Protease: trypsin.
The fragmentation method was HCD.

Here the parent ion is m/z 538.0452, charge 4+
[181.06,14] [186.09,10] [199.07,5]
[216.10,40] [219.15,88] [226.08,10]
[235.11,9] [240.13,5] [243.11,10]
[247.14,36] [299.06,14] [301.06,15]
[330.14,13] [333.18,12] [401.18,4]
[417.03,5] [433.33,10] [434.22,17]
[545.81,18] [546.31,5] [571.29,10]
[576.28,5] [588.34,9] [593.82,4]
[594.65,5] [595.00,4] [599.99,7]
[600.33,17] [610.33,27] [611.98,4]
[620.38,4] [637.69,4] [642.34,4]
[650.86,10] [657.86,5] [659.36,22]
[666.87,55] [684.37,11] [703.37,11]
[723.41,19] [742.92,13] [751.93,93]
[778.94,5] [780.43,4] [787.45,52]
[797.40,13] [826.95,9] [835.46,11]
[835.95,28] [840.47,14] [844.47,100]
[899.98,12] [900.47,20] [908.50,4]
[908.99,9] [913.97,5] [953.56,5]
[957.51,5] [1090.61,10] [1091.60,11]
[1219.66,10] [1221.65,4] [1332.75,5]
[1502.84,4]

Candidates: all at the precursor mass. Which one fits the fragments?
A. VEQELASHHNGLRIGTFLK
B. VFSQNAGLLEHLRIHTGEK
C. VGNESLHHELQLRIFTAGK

Option B. b and y ions that find a matching peak: 0 for A, 21 for B and 0 for C.

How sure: very strong, 99%
Identified fragments: 186.09 internal NA, 216.10 internal SQ, 219.15 a2, 235.11 internal FS, 243.11 internal QN, 247.14 b2, 330.14 internal SQN, 333.18 y3, 401.18 internal SQNA, 434.22 y4, 545.81 y9++, 571.29 y5, 576.28 b5, 610.33 y10++, 657.86 y11-H2O++, 666.87 y11++, 684.37 y6, 723.41 y12++, 742.92 y13-H2O++, 751.93 y13++, 778.94 y14-NH3++, 787.45 y14++, 835.46 y15-H2O++, 835.95 y15-NH3++, 840.47 y7, 844.47 y15++, 899.98 b16-H2O++, 900.47 b16-NH3++, 908.50 y16++, 908.99 b16++, 953.56 y8, 1090.61 y9, 1219.66 y10, 1332.75 y11, 1502.84 y13